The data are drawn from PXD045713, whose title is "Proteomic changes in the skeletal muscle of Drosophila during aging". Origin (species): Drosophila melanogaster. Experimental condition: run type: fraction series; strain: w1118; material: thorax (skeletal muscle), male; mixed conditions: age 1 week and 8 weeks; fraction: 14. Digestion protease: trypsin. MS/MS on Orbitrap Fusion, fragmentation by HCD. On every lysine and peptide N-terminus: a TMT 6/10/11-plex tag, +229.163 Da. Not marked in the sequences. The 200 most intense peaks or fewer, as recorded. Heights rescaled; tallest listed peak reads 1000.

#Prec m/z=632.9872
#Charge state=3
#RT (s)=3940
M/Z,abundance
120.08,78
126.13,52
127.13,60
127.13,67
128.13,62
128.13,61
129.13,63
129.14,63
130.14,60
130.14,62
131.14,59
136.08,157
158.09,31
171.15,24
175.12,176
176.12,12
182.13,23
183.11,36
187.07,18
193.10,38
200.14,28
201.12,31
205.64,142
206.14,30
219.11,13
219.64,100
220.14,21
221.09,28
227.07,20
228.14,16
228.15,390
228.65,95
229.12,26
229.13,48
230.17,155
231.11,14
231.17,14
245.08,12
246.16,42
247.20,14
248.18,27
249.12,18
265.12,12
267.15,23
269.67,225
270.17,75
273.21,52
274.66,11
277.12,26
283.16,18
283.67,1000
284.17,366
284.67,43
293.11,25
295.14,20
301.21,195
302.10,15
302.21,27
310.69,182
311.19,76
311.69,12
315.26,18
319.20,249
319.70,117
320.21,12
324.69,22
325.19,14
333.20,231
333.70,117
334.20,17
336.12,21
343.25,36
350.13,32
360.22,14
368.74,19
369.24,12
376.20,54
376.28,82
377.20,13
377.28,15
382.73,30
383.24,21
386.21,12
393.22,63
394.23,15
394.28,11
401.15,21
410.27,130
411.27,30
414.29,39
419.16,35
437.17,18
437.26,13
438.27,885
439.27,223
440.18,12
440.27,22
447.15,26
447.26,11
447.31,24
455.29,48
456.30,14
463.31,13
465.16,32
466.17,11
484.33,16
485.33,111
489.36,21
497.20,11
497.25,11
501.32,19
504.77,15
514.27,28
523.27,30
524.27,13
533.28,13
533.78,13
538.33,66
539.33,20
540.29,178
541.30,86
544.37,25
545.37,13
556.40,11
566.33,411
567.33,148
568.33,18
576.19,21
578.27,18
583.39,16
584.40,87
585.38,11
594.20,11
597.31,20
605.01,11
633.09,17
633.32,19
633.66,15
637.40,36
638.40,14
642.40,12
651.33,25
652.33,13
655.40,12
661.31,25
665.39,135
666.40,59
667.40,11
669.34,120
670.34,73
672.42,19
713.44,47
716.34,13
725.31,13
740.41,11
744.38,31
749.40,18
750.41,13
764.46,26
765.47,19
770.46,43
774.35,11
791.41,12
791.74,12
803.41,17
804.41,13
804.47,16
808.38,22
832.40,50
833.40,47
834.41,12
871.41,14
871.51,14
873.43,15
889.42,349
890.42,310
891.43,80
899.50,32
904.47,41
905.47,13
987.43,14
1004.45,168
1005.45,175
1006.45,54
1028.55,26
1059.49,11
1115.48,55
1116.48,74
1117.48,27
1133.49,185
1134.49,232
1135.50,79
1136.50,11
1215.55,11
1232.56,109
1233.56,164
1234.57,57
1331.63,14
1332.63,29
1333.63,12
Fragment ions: 120.08 (imm F), 126.13 (tag reporter), 127.13 (tag reporter), 127.13 (tag reporter), 128.13 (tag reporter), 128.13 (tag reporter), 129.13 (tag reporter), 129.14 (tag reporter), 130.14 (tag reporter), 130.14 (tag reporter), 131.14 (tag reporter), 136.08 (imm Y), 158.09 (y1-NH3), 175.12 (y1), 176.12 (y1 iso1), 193.10 (internal-GY-CO), 200.14 (internal-QV-CO), 201.12 (internal-VE-CO), 219.11 (internal-FA), 219.64 (b2^2), 220.14 (b2^2 iso1), 221.09 (internal-GY), 227.07 (internal-ED-H2O), 228.14 (internal-QV), 229.12 (internal-VE), 229.13 (y2-NH3), 230.17 (tag ion), 231.17 (tag ion iso1), 245.08 (internal-ED), 246.16 (y2), 249.12 (internal-EF-CO), 265.12 (internal-YE-CO), 267.15 (internal-FF-CO), 273.21 (a1), 274.66 (b3-H2O^2), 277.12 (internal-EF), 283.67 (b3^2), 284.17 (b3^2 iso1), 284.67 (b3^2 iso2), 293.11 (internal-YE), 295.14 (internal-FF), 301.21 (b1), 302.10 (internal-EDG), 302.21 (b1 iso1), 324.69 (b4-NH3^2), 325.19 (b4-NH3^2 iso1), 333.20 (b4^2), 333.70 (b4^2 iso1), 334.20 (b4^2 iso2), 336.12 (internal-DGY), 350.13 (internal-GYE), 376.20 (y3-NH3), 377.20 (y3-NH3 iso1), 382.73 (b5^2), 383.24 (b5^2 iso1), 393.22 (y3), 394.23 (y3 iso1), 410.27 (a2), 411.27 (a2 iso1), 438.27 (b2), 439.27 (b2 iso1), 440.18 (internal-YEF), 440.27 (b2 iso2), 447.26 (b6^2), 465.16 (internal-EDGY), 466.17 (internal-EDGY iso1), 497.20 (internal-GYEF), 504.77 (b7^2), 523.27 (y4-NH3), 524.27 (y4-NH3 iso1), 533.28 (b8^2), 533.78 (b8^2 iso1), 538.33 (a3), 539.33 (a3 iso1), 540.29 (y4), 541.30 (y4 iso1), 566.33 (b3), 567.33 (b3 iso1), 568.33 (b3 iso2), 637.40 (a4), 638.40 (a4 iso1), 651.33 (y5-H2O), 652.33 (y5-H2O iso1), 665.39 (b4), 666.40 (b4 iso1), 667.40 (b4 iso2), 669.34 (y5), 670.34 (y5 iso1), 764.46 (b5), 765.47 (b5 iso1), 832.40 (y6), 833.40 (y6 iso1), 834.41 (y6 iso2), 871.41 (y7-H2O), 889.42 (y7), 890.42 (y7 iso1), 891.43 (y7 iso2), 987.43 (y8-NH3), 1004.45 (y8), 1005.45 (y8 iso1), 1006.45 (y8 iso2), 1115.48 (y9-H2O), 1116.48 (y9-H2O iso1), 1117.48 (y9-H2O iso2), 1133.49 (y9), 1134.49 (y9 iso1), 1135.50 (y9 iso2), 1136.50 (y9 iso3), 1232.56 (y10), 1233.56 (y10 iso1), 1234.57 (y10 iso2), 1331.63 (y11)
Peptide matches:
1. AHQVVEDGYEFFAR (confidence 99%)
Monoisotopic mass: 1895.9369 Da
Intensity explained: 74%
Backbone bonds with an ion: 13 of 13
Neutral mass: 1895.940 Da
Further peaks fit a co-eluting peptide: IAAVEGEEFM(ox)QQM(ox)R [z=3] - 414.29 (b2), 485.33 (b3), 578.27 (y4), 584.40 (b4), 713.44 (b5), 725.31 (y5), 770.46 (b6), 899.50 (b7), 1028.55 (b8)